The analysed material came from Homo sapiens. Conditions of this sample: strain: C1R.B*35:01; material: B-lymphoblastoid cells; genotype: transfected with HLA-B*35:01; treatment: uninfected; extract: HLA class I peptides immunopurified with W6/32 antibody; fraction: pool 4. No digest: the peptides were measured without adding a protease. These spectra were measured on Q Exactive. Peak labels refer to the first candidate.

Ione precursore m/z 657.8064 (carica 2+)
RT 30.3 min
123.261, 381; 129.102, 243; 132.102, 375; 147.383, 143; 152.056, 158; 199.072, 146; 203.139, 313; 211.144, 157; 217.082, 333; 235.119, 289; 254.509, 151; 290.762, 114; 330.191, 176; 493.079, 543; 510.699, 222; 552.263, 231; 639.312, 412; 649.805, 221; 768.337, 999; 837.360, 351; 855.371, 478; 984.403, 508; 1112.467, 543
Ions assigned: 132.102: y1; 203.139: y2; 235.119: b2; 552.263: b5; 768.337: b7; 855.371: b8; 984.403: b9; 1112.467: b10; 330.191: b3-H2O; 837.360: b8-H2O; 199.072: internal SE-H2O; 211.144: internal PL; 217.082: internal SE
Candidate sequences: {"HPLGM[Oxidation]SESEQAL": "99%"}
Modified residues: oxidation on M5
Calculated mass: 1313.5922 Da
Share of listed intensity explained: 65%
Bonds covered: 7 of 11
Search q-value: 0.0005
Protein: Methionine aminopeptidase 1 (METAP1, P53582)
Residues: 111-122
Precursor neutral mass: 1313.598 Da